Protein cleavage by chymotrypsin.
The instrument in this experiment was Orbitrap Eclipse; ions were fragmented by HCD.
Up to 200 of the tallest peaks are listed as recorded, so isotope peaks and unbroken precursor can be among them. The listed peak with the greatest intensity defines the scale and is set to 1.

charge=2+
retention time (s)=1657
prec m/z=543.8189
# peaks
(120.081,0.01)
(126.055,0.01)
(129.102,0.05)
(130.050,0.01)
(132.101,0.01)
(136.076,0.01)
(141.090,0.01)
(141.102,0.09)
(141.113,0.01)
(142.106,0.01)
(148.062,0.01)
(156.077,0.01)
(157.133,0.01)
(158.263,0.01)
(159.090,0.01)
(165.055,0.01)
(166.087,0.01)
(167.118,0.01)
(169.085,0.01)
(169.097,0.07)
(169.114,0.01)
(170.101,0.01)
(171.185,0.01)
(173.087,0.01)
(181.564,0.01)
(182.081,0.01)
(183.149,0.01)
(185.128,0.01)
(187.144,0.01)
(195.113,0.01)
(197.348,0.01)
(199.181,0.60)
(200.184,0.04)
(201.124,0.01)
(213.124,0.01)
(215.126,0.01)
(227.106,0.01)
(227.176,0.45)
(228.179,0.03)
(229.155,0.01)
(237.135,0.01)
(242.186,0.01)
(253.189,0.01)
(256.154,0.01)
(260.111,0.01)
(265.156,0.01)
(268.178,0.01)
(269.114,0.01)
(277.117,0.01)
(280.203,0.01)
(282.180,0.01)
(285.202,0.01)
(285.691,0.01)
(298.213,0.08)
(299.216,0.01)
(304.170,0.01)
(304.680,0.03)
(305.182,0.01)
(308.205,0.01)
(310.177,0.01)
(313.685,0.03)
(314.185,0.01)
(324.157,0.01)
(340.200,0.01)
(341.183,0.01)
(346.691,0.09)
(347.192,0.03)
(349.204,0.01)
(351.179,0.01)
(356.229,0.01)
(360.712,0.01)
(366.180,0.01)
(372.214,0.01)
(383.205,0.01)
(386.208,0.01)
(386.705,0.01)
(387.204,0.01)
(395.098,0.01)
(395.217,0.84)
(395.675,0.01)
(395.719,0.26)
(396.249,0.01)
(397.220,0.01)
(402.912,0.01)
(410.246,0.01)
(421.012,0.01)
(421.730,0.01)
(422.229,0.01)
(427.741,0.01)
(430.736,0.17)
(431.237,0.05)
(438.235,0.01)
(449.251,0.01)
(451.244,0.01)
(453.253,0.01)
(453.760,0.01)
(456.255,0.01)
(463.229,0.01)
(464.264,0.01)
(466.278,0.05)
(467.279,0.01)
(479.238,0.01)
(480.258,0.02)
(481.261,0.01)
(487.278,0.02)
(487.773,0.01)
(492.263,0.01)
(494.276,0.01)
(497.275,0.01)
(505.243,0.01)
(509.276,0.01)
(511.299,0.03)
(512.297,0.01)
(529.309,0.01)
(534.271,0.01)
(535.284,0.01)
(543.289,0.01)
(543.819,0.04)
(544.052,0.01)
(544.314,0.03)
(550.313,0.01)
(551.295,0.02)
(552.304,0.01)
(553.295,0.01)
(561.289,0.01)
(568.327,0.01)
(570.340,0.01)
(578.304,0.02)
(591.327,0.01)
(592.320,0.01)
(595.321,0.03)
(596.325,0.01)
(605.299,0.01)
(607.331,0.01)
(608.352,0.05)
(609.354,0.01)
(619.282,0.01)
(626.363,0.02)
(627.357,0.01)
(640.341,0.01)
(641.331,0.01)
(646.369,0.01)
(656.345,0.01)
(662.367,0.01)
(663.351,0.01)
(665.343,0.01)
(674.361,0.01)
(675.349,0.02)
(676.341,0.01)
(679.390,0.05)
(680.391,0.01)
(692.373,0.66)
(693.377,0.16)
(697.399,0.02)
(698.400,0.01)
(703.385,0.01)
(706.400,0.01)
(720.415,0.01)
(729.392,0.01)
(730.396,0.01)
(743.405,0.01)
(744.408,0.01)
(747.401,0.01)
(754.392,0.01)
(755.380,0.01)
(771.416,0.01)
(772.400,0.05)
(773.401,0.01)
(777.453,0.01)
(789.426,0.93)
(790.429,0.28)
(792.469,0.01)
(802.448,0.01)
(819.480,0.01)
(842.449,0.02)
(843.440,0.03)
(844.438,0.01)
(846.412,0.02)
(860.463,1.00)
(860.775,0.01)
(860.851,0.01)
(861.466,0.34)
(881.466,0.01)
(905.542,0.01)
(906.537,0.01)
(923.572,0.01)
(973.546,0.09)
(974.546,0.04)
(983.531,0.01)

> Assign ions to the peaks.
* 182.081 = y1
* 310.177 = y2
* 466.278 = y3
* 595.321 = y4
* 692.373 = y5
* 346.691 = y5²⁺
* 789.426 = y6
* 395.217 = y6²⁺
* 860.463 = y7
* 430.736 = y7²⁺
* 973.546 = y8
* 487.278 = y8²⁺
* 227.176 = b2
* 298.213 = b3
* 449.251 = y3-NH3
* 674.361 = y5-H2O
* 675.349 = y5-NH3
* 771.416 = y6-H2O
* 772.400 = y6-NH3
* 386.208 = y6-H2O²⁺
* 386.705 = y6-NH3²⁺
* 842.449 = y7-H2O
* 843.440 = y7-NH3
* 421.730 = y7-H2O²⁺
* 280.203 = b3-H2O
* 199.181 = a2
* 543.819 = precursor²⁺
* 141.102 = internal AP-CO
* 157.133 = internal IA-CO
* 167.118 = internal PP-CO
* 169.097 = internal AP
* 185.128 = internal IA
* 195.113 = internal PP
* 282.180 = internal IAP
* 285.202 = internal RK
* 324.157 = internal PPE
* 383.205 = internal PER
* 480.258 = internal PPER
* 511.299 = internal PERK
* 608.352 = internal PPERK
* 136.076 = imm. Y
* 142.106 = internal AP-CO iso1
* 170.101 = internal AP iso1
* 200.184 = a2 iso1
* 228.179 = b2 iso1
* 299.216 = b3 iso1
* 347.192 = y5²⁺ iso1
* 387.204 = y6-NH3²⁺ iso1
* 395.719 = y6²⁺ iso1
* 431.237 = y7²⁺ iso1
* 467.279 = y3 iso1
* 481.261 = internal PPER iso1
* 512.297 = internal PERK iso1
* 596.325 = y4 iso1
* 609.354 = internal PPERK iso1
* 693.377 = y5 iso1
* 773.401 = y6-NH3 iso1
* 790.429 = y6 iso1
* 844.438 = y7-NH3 iso1
* 861.466 = y7 iso1
* 974.546 = y8 iso1

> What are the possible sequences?
  IIAPPERKY | 99%